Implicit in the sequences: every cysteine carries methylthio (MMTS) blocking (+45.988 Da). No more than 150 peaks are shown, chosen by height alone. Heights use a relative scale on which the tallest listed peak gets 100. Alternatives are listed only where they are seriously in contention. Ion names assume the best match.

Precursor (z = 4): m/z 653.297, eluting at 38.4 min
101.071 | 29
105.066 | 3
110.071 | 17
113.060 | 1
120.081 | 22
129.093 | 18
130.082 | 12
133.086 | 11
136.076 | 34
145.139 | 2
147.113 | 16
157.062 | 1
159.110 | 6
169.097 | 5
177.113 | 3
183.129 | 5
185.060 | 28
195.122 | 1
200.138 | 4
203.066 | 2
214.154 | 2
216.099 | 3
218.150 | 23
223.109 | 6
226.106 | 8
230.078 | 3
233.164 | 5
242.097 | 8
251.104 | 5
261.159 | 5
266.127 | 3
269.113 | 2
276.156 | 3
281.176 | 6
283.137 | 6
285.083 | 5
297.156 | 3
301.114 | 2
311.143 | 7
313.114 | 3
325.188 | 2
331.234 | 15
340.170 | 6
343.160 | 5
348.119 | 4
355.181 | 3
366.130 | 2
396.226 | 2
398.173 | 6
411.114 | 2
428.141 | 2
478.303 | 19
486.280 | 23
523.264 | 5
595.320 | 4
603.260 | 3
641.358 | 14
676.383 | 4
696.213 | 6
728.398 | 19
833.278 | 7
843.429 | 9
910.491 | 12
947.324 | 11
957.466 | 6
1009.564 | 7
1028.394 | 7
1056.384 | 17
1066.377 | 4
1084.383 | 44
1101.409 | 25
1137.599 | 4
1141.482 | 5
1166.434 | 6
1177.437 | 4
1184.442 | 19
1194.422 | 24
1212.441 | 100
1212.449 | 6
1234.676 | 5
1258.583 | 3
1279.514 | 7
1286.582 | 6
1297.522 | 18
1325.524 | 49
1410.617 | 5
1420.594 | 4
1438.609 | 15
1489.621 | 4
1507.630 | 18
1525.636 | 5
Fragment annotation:
1212.441 b11
1325.524 b12
1084.383 b10
136.076 Imm-Y
101.071 Imm-Q
1194.422 b11-H2O
218.150 y2
120.081 Imm-F
728.398 y6
478.303 y4
1184.442 a11
1507.630 b14-H2O
1297.522 a12
1056.384 a10
110.071 Imm-H
147.113 y1
1438.609 b13
331.234 y3
947.324 b9
843.429 y7
833.278 b8
398.173 int SYF
957.466 y8
223.109 int SY-CO
1525.636 b14
233.164 int FL-CO
261.159 int FL
251.104 int SY
1410.617 a13
200.138 y2-H2O
1066.377 b10-H2O
348.119 int DSY-H2O
1420.594 b13-H2O
216.099 int SQ
230.078 int ND
366.130 int DSY
203.066 int SD
157.062 a2
Possible peptides:
* SN[-17.0265]GSDDHHNHQLLSQNDSYFLAK: 65%
* SNGSDDHHN[-17.0265]HQLLSQNDSYFLAK: 5%
Positional isomers that this scan does not fully resolve.
Neutral mass: 2609.159 Da

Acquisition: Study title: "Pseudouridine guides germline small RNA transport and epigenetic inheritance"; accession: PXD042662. The analysed material came from Arabidopsis thaliana. The sample: extract: anti-GFP immunoprecipitation. The peptides come from proteins digested with trypsin. These spectra were measured on Orbitrap Exploris 480.